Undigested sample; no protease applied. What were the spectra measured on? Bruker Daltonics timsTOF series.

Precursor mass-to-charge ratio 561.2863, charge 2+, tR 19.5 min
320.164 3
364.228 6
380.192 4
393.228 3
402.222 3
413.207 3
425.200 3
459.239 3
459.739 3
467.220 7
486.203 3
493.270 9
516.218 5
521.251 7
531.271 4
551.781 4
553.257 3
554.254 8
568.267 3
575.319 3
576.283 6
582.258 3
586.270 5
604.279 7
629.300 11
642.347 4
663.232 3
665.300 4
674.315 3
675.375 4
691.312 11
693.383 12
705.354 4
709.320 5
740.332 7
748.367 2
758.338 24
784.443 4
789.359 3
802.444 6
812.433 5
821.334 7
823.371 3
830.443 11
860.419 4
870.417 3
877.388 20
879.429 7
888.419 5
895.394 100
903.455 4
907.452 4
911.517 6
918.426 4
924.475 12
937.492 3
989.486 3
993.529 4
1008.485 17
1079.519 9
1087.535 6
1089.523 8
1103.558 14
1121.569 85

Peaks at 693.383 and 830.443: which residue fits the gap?
Peak-to-peak difference 137.060; matches histidine (H), residue mass 137.059.

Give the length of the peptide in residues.
Residues: 9.

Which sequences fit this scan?
IIHEISHSW [almost certain]

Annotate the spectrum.
895.394 y7, 1121.569 p, 758.338 y6, 877.388 y7-18, 1008.485 y8, 693.383 b6, 830.443 b7, 629.300 y5, 493.270 b4, 467.220 internal HEIS, 740.332 y6-18, 364.228 b3, 802.444 a7, 516.218 y4, 812.433 b7-18, 675.375 b6-18, 380.192 internal IHE, 459.239 b8^2

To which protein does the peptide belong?
Aminopeptidase B (RNPEP, Q9H4A4), residues 323 to 331.

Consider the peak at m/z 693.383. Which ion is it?
m/z 693.383 is due to b6, that is, the first 6 residues (IIHEIS), charge 1+.